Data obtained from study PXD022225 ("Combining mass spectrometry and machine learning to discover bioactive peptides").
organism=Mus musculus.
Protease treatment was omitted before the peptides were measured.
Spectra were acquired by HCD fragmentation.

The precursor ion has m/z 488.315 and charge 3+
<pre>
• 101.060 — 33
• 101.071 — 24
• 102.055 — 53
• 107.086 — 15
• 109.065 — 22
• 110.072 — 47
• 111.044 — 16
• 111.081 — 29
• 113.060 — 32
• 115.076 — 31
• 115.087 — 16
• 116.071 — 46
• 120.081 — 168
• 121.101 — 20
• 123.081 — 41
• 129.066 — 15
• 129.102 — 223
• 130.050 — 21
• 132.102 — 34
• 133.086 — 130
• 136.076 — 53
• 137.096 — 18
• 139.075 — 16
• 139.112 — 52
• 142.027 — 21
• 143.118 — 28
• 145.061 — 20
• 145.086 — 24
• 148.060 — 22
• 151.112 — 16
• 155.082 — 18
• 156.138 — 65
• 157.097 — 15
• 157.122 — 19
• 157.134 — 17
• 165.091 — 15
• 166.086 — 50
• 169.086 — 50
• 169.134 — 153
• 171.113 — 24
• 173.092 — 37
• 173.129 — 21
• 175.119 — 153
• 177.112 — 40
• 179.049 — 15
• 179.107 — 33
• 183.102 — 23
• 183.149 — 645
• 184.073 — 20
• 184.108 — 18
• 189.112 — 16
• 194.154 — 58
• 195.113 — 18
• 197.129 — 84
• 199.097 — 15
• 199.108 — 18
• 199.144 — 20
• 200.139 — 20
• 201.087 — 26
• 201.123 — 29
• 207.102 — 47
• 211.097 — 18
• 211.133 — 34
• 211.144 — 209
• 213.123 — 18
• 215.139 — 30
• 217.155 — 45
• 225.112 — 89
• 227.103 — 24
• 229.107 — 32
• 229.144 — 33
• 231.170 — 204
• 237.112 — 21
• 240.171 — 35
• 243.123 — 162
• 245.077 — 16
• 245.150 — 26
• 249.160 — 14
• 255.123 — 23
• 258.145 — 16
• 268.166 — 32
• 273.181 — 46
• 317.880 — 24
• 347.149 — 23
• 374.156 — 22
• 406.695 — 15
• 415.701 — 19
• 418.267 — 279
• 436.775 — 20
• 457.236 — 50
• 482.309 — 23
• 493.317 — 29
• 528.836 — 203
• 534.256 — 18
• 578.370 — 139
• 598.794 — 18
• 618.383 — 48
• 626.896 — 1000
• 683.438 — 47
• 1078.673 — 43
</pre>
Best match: PLPVALQTRLAKR
Conf.: 0.99
PTMs: none
Chemical formula: C66H119N21O16
Theoretical neutral mass: 1461.9144 Da
Share of listed intensity explained: 51%
Bond coverage: 7 of 12
Protein: Polyglutamine-binding protein 1 (Pqbp1, Q91VJ5)
Protein positions: 2-14
Observed mass: 1461.923 Da
Order not shown by the fragments: Q7-K12
Fragment matches: 175.119 = y1, 436.775 = y7²⁺, 493.317 = y8²⁺, 528.836 = y9²⁺, 578.370 = y10²⁺, 626.896 = y11²⁺, 418.267 = y11³⁺, 683.438 = y12²⁺, 211.144 = b2, 618.383 = y11-NH3²⁺, 183.149 = a2, 482.309 = precursor-H2O³⁺, 143.118 = VA-CO internal, 169.134 = PV-CO internal, 171.113 = VA internal, 197.129 = PV internal, 200.139 = AK internal, 268.166 = PVA internal, 101.071 = imm. Q